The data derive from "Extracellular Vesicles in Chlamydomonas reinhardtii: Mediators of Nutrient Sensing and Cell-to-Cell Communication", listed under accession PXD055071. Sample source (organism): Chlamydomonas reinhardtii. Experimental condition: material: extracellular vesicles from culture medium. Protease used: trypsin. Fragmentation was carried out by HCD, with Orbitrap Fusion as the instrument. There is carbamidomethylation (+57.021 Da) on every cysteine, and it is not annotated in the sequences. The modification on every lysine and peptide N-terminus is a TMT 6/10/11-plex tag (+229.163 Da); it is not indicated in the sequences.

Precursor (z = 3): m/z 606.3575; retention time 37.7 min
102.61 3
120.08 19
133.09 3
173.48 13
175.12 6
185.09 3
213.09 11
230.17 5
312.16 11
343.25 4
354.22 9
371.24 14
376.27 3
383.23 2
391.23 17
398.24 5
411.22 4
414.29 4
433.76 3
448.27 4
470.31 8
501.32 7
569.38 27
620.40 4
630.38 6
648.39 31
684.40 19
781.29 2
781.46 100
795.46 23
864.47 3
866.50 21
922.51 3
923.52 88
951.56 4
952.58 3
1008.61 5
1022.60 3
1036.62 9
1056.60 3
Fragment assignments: y7 (781.46) | b7 (923.52) | b4 (648.39) | y5 (569.38) | b5 (795.46) | b6 (866.50) | y6 (684.40) | imm. F (120.08) | y7++ (391.23) | y3 (371.24) | int(PD) (213.09) | int(PDV) (312.16) | y3-NH3 (354.22) | y4 (470.31) | b3 (501.32) | b4-H2O (630.38) | y1 (175.12) | cleaved tag (230.17) | b2 (414.29) | y9 (951.56) | int(PDVV) (411.22) | b1 (343.25) | int(PD-CO) (185.09) | y10 (1022.60)
Best hit: IASFFAGIPDVVPVR (99%)
Elemental formula: C84[13C]4H138N19[15N]O21; Calculated monoisotopic mass: 1816.0450 Da; Precursor mass error: +3.1 ppm; Cleavages seen: 13 of 14; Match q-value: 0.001